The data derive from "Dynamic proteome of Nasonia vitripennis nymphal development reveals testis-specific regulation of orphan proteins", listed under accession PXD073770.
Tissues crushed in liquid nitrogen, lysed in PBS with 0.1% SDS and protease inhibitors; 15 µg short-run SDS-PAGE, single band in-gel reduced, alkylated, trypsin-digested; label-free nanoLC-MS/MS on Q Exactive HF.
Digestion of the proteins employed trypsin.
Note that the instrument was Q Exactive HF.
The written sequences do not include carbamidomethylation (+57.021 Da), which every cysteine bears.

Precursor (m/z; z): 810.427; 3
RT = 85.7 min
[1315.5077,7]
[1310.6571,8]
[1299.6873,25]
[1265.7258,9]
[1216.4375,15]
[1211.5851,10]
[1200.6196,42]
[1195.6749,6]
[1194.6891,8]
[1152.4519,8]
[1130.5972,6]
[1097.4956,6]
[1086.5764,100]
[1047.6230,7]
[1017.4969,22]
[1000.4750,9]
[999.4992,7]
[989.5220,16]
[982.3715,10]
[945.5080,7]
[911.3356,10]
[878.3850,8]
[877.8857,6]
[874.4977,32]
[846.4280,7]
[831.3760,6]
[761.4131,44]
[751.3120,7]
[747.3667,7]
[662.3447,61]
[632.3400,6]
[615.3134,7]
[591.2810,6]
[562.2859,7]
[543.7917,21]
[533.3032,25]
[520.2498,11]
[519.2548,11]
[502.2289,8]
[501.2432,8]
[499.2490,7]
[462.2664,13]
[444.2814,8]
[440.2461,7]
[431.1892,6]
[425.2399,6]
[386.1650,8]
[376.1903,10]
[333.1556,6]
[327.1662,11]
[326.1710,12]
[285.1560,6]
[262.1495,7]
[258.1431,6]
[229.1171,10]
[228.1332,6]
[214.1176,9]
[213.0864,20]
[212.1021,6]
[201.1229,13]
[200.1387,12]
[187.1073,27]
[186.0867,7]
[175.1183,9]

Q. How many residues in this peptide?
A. A total of 23 residues.

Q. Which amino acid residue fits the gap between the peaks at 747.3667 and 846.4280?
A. Observed difference: 99.0613. Matching residue: valine (V). Residue mass: 99.0684.

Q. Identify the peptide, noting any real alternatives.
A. SVANFIDVNGIVNPDLVEATVSR
P(correct): 99%

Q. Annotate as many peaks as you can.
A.
mz,ion
175.1183,y1
186.0867,int. AN
187.1073,b2
201.1229,int. TV
212.1021,int. NP
213.0864,int. PD
214.1176,int. VN
229.1171,int. ID
258.1431,b3
262.1495,y2
285.1560,int. VAN
326.1710,int. PDL
333.1556,int. ANF
386.1650,int. DVNG
425.2399,int. PDLV
462.2664,y4
501.2432,b5-H2O
502.2289,b5-NH3
519.2548,b5
533.3032,y5
543.7917,y10^2
615.3134,b6-NH3
632.3400,b6
662.3447,y6
747.3667,b7
761.4131,y7
846.4280,b8
874.4977,y8
989.5220,y9
1000.4750,b10-NH3
1017.4969,b10
1086.5764,y10
1200.6196,y11
1299.6873,y12
Probable co-eluting peptide: SVFDLLPSAALVSM[Oxidation]ACCASGSNR (3+, m/z 810.38): y3 376.1903, y5 520.2498, b5 562.2859, y6 591.2810, y7 751.3120, y12 1315.5077